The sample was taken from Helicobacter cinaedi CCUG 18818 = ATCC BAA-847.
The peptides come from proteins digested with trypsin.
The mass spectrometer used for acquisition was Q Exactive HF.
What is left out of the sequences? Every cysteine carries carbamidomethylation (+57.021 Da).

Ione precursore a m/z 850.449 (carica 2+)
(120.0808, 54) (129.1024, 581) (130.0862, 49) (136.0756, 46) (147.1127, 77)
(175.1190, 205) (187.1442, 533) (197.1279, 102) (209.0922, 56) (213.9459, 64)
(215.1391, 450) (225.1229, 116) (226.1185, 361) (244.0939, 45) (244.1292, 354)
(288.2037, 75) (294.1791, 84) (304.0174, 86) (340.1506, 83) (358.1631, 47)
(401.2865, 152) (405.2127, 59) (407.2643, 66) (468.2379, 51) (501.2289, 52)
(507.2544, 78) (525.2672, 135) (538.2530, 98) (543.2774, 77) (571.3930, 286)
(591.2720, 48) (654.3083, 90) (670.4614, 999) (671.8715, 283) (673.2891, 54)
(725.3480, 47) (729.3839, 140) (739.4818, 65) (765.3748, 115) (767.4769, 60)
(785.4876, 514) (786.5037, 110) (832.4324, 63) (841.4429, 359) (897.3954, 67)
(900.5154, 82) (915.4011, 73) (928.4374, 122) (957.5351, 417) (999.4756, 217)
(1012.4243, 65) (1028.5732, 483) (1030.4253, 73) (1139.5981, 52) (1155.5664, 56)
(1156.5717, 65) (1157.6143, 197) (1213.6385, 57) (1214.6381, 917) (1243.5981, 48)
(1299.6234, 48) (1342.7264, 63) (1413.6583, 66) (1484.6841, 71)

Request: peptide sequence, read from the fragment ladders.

Taking the precursor at m/z 850.449 with its charge of 2+, we get a neutral mass of 1698.883 Da.

Stepping through the y ions from the C-terminus, beginning from water plus a proton (19.018):
y1 175.1190: +156.1012 = R
y2 288.2037: +113.0847 = L/I
y3 401.2865: +113.0828 = L/I
y5 571.3930: +170.1065 = a mass that would fit A + V, or G + L/I
y6 670.4614: +99.0684 = V
y7 785.4876: +115.0262 = maybe D
y8 900.5154: +115.0278 = D
y9 957.5351: +57.0197 = G
y10 1028.5732: +71.0381 = A
y11 1157.6143: +129.0411 = E
y12 1214.6381: +57.0238 = G
y13 1342.7264: +128.0883 = K
The last y ion falls 357.16 short of MH+, which corresponds to an unresolved gap

b series | from N-terminus | start H+ (1.007):
b? 358.1631: +357.1558 = an unresolved gap
b? 543.2774: +185.1143 = a mass that would fit G + K
b? 915.4011: +372.1237 = an unresolved gap
b? 1030.4253: +115.0242 = maybe D

So far the sequence reads (357.1558 Da)KGEAGD(115.0242 Da)V(170.1065 Da)LLR, with masses in place of the unread parts. I and L are not distinguished.

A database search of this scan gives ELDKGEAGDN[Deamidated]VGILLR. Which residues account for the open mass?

357.1558 Da is ELD, whose residues add up to 357.154.
115.0242 Da is N[Deamidated], whose residues add up to 115.027.
170.1065 Da is GI, whose residues add up to 170.106.
Peptide mass: 1698.879 Da (calculated).

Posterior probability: 99%
Explained peaks: 175.1190 is y1 | 288.2037 is y2 | 401.2865 is y3 | 571.3930 is y5 | 670.4614 is y6 | 785.4876 is y7 | 900.5154 is y8 | 957.5351 is y9 | 1028.5732 is y10 | 1157.6143 is y11 | 1214.6381 is y12 | 1342.7264 is y13 | 671.8715 is y13++ | 729.3839 is y14++ | 358.1631 is b3 | 543.2774 is b5 | 915.4011 is b9 | 1030.4253 is b10 | 1139.5981 is y11-H2O | 225.1229 is b2-H2O | 340.1506 is b3-H2O | 525.2672 is b5-H2O | 654.3083 is b6-H2O | 725.3480 is b7-H2O | 897.3954 is b9-H2O | 1012.4243 is b10-H2O | 215.1391 is a2 | 841.4429 is prec-H2O++ | 244.0939 is internal AGD | 244.1292 is internal DK